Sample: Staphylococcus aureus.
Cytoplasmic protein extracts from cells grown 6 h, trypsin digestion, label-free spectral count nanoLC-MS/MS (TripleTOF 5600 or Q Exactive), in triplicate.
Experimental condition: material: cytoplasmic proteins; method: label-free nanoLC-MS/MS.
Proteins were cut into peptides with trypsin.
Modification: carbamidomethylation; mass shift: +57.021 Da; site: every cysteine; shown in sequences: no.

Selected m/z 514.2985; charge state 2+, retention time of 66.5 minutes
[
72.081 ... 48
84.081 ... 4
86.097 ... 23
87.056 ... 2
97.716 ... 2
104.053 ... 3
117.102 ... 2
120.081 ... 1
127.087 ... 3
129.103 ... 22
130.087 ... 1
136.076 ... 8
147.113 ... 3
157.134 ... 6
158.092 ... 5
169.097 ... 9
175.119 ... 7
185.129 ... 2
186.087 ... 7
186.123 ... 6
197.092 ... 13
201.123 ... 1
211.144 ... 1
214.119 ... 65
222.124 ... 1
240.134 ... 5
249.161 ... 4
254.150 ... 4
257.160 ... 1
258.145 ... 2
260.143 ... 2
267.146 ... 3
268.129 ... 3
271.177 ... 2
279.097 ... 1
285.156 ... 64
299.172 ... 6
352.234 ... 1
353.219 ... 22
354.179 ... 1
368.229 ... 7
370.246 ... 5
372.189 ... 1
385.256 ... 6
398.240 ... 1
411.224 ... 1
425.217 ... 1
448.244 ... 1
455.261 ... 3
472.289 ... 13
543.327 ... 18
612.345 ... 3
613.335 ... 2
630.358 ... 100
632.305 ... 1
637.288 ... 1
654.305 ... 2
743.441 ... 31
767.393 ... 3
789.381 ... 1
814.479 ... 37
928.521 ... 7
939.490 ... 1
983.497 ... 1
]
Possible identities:
1) NVAVELLNR (high)
Calculated mass: 1026.5822 Da; Precursor error: +0.2 ppm; Backbone bonds with an ion: 3 of 8; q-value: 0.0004; Observed mass: 1026.582 Da; Stretches of unproven order: N1-V2, V4-N8
Ion assignments: imm V = 72.081, imm L/I = 86.097, a1 = 87.056, y1-NH3 = 158.092, y1 = 175.119, a2 = 186.123, b2-NH3 = 197.092, b2 = 214.119, a3 = 257.160, b3-H2O = 267.146, b3-NH3 = 268.129, b3 = 285.156, y6 = 743.441, y7 = 814.479